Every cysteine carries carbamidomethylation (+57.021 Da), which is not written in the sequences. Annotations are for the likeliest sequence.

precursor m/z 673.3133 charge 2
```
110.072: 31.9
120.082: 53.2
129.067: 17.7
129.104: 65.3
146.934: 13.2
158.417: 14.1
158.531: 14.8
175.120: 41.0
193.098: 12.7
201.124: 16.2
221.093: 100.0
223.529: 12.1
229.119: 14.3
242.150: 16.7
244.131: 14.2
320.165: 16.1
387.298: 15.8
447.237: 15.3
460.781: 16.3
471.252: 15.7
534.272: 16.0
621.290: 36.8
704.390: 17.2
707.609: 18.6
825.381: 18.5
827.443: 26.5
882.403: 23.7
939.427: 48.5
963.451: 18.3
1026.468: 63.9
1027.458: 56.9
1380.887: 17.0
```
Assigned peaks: 120.082 Imm-F; 175.120 y1; 193.098 a2; 221.093 b2; 244.131 int(GVS); 320.165 b3; 447.237 y4; 534.272 y5; 621.290 y6; 825.381 y8; 882.403 y9; 939.427 y10; 1026.468 y11
Sequence: YGVSGGGFSSASNR
Confidence: confident
Modifications: none
Molecular formula: C56H84N18O21
Calculated monoisotopic mass: 1344.6058 Da
Error: +4.6 ppm
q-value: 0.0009
Order taken from the database: Y1-G2, G7-F8, A11-N13

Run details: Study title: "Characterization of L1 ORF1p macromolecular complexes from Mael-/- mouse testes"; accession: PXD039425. The origin of the sample is Mus musculus. Proteins were subjected to digestion with trypsin. The spectra come from Q Exactive, and fragmentation was by HCD.